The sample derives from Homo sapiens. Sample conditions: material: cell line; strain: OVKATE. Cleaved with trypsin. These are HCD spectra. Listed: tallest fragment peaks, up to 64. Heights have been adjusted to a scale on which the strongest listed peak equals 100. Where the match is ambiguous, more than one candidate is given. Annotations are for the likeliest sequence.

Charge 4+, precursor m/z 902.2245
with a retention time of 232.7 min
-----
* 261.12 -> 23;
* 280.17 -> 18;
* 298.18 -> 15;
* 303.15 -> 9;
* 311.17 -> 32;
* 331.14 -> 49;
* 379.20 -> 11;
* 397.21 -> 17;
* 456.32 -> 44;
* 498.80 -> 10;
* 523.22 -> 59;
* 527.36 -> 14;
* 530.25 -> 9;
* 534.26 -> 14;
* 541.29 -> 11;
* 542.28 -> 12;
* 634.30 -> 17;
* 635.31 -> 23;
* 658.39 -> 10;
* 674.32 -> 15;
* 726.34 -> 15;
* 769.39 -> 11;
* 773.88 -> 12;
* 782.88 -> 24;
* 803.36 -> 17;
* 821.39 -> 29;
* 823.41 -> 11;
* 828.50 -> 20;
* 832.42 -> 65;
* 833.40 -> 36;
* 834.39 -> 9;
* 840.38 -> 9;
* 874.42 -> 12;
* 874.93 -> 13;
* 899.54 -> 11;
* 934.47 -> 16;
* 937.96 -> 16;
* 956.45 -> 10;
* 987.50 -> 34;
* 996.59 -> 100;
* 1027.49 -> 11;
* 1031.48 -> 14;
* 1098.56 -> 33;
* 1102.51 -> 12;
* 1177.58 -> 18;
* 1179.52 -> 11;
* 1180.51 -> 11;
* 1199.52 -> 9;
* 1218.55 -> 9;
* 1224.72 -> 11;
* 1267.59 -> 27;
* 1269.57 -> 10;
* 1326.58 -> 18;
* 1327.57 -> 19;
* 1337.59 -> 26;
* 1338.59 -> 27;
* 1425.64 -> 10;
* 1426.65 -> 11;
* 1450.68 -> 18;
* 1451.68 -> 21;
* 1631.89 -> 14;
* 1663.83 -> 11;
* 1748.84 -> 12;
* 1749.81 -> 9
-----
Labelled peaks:
456.32 → y4
527.36 → y5 +A
658.39 → y6 +M
828.50 → y8 +GL
899.54 → y9 +A
996.59 → y10 +P
498.80 → y10^2
1631.89 → y15
1267.59 → b11
634.30 → b11^2
1451.68 → b13 +PS
726.34 → b13^2
782.88 → b14^2 +L
1663.83 → b15 +V
832.42 → b15^2
937.96 → b17^2 +PN
987.50 → b18^2 +V
674.32 → b12-NH3^2
773.88 → b14-H2O^2
823.41 → b15-H2O^2
261.12 → int PY
280.17 → int PSL-H2O
298.18 → int PSL
311.17 → int VPN
397.21 → int DLPA
523.22 → int PYFD
Assignment: RQGPPHINHDDPSLVPNVPYFDLPAGLMAPLVK with an M+1 precursor - 0.90
Modifications: none; Cleavages seen: 12 of 32; From protein: Calcium homeostasis endoplasmic reticulum protein (CHERP, Q8IWX8); Residues: 628-660; Organism: Homo sapiens; Precursor neutral mass: 3604.869 Da (M+1 peak)